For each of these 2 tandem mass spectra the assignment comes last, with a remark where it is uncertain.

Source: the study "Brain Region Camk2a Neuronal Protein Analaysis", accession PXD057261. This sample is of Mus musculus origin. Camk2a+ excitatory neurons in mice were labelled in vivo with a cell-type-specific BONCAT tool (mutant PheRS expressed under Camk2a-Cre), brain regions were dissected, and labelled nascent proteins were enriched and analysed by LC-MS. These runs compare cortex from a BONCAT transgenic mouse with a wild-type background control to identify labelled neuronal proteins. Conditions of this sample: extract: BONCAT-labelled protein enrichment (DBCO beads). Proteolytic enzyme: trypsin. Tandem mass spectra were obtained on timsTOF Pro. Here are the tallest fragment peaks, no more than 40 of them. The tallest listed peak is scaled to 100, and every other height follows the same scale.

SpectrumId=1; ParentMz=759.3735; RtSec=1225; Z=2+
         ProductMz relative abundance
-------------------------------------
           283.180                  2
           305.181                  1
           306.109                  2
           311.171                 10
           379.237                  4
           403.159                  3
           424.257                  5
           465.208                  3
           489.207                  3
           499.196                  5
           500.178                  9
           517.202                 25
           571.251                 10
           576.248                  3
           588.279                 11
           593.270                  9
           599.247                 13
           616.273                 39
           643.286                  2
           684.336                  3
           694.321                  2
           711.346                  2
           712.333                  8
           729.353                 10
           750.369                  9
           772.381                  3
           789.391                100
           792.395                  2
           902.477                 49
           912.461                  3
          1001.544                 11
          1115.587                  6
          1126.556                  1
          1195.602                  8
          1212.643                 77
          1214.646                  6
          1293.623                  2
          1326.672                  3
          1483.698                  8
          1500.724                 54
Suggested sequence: (+27.99)-YNPNVLPVQC(+57.02)TGK
Certainty: 75%
Fragment ions:
305.181	y3
306.109	b2
311.171	int. PNV
403.159	b3
424.257	int. PNVL
465.208	y4
489.207	a4
499.196	b4-18
500.178	b4-17
517.202	b4
576.248	y5-17
588.279	a5
593.270	y5
599.247	b5-17
616.273	b5
643.286	int. PVQC(+57.02)TG
711.346	b6-18
712.333	b6-17
729.353	b6
750.369	prec-18^2
789.391	y7
902.477	y8
1001.544	y9
1115.587	y10
1195.602	y11-17
1212.643	y11
1326.672	y12

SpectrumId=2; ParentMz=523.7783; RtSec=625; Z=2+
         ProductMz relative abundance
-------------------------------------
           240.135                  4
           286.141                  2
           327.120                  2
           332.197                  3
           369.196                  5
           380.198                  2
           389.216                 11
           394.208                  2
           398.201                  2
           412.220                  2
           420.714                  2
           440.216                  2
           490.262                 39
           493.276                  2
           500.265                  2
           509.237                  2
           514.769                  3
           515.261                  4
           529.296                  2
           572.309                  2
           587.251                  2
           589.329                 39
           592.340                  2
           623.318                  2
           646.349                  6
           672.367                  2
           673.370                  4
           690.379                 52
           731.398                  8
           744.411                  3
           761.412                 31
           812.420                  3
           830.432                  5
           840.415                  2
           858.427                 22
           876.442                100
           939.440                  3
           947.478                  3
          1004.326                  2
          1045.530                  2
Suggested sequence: GLS(+27.99)ATVTGGQK
Certainty: 80%
Competing matches: (+27.99)-GLSATVTGGQK (prob. 10%)
The peaks do not settle the modification site.
Fragment ions, taking the likeliest candidate:
286.141	b3
332.197	y3
389.216	y4
440.216	b5-18
490.262	y5
514.769	prec-18^2
515.261	prec-17^2
572.309	y6-17
589.329	y6
672.367	y7-18
690.379	y7
761.412	y8
858.427	y9-18
876.442	y9